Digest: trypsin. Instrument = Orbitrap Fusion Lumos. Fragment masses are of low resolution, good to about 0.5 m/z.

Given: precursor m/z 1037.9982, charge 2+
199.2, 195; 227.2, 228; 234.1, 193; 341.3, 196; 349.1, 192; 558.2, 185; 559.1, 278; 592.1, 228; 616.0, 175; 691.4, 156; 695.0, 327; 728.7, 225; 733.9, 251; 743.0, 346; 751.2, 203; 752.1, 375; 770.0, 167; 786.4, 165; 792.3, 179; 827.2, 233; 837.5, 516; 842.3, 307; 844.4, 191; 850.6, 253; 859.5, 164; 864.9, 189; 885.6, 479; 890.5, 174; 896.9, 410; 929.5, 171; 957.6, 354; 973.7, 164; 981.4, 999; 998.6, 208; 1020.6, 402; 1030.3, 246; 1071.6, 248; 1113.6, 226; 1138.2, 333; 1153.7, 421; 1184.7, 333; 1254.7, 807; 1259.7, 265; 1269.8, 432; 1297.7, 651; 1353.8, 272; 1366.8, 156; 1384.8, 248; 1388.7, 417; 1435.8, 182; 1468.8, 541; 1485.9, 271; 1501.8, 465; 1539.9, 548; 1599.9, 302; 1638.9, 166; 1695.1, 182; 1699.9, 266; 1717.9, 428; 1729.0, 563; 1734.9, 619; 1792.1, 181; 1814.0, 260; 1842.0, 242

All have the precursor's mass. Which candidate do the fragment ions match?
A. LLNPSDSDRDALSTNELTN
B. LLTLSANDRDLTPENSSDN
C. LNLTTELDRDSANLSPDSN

A. The matched b and y ions number 19 for A, 5 for B and 3 for C.

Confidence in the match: 0.99
Fragment assignments: 199.2 a2, 227.2 b2, 234.1 y2, 341.3 b3, 691.4 y6, 842.3 b8, 998.6 b9, 1113.6 b10, 1184.7 b11, 1297.7 b12, 1366.8 b13-H2O, 1384.8 b13, 1435.8 y13, 1468.8 b14-NH3, 1485.9 b14, 1599.9 b15, 1729.0 b16, 1734.9 y16, 1814.0 a17, 1842.0 b17